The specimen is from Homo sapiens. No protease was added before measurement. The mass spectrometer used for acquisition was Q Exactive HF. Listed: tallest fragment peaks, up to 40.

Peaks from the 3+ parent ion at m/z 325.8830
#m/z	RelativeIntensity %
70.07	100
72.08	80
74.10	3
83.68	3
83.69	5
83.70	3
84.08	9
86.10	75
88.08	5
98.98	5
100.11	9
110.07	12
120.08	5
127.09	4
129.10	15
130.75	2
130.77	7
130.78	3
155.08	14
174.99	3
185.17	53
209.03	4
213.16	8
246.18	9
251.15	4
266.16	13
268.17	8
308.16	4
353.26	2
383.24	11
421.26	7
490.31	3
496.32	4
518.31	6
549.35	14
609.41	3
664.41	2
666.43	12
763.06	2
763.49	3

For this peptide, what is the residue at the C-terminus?
Valine, written V.

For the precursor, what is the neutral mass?
974.627 Da, the result of (m/z minus 1.00728) times 3.

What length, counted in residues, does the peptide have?
Number of residues: 9.

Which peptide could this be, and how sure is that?
VLPGLIHKV
Confidence: 99%

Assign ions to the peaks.
  246.18 y(2) +KV
  383.24 y(3) +H
  496.32 y(4) +I
  609.41 y(5) +L
  666.43 y(6) +G
  763.49 y(7) +P
  213.16 b(2) +VL
  185.17 a(2)
  127.09 internal PG-CO
  155.08 internal PG
  251.15 internal IH
  266.16 internal HK
  268.17 internal LPG
  421.26 internal GLIH
  518.31 internal PGLIH
  70.07 imm(P)
  72.08 imm(V)
  84.08 imm(K-NH3)
  86.10 imm(L/I)
  110.07 imm(H)

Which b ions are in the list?
b2.

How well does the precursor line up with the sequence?
Using the theoretical m/z of 325.8832, one obtains an error of -0.5 ppm.